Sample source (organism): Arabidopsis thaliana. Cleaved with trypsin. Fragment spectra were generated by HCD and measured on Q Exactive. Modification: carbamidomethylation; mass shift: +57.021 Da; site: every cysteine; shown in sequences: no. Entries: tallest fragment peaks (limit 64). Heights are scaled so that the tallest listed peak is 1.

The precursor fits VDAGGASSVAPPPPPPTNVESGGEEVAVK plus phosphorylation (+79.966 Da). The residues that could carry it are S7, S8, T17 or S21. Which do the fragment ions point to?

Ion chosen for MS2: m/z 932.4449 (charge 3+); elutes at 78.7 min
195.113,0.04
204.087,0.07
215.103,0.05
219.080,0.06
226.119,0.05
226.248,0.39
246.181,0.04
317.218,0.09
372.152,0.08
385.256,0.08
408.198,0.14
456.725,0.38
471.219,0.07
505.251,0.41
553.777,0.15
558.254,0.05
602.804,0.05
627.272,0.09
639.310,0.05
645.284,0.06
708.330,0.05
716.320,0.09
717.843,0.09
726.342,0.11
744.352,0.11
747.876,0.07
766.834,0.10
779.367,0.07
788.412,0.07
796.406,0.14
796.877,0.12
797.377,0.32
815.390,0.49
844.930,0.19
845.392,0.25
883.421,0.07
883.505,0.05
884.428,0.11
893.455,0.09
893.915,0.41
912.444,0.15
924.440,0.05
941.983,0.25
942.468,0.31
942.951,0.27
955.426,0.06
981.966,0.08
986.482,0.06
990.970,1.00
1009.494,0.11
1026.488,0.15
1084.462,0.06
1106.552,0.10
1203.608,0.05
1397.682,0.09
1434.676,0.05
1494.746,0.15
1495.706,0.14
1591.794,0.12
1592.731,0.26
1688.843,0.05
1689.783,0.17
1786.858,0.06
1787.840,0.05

The modification lies on S21, hence VDAGGASSVAPPPPPPTNVES[+79.9663]GGEEVAVK. y9 at 955.426 and y10 at 1084.462: consistent with S21, not with T17. Ion evidence (b10 at 815.390, y17^2 at 893.915 and y19^2 at 990.970) fits S21, not S8. S21 accounts for b10 at 815.390, y17^2 at 893.915 and y19^2 at 990.970, which S7 cannot do.

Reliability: confident
Ion assignments: 195.113 [internal PP], 215.103 [b2], 246.181 [y2], 317.218 [y3], 471.219 [b6], 558.254 [b7], 627.272 [b8-18], 645.284 [b8], 726.342 [b9-18], 744.352 [b9], 747.876 [y15-98^2], 788.412 [y8], 796.406 [y16-98^2], 796.877 [y15^2], 797.377 [b10-18], 815.390 [b10], 844.930 [y17-98^2], 845.392 [y16^2], 893.455 [y18-98^2], 893.915 [y17^2], 912.444 [b11], 941.983 [y19-98^2], 955.426 [y9], 981.966 [y19-18^2], 986.482 [y10-98], 990.970 [y19^2], 1009.494 [b12], 1026.488 [y20^2], 1084.462 [y10], 1106.552 [b13], 1203.608 [b14], 1494.746 [y15-98], 1591.794 [y16-98], 1592.731 [y15], 1688.843 [y17-98], 1689.783 [y16]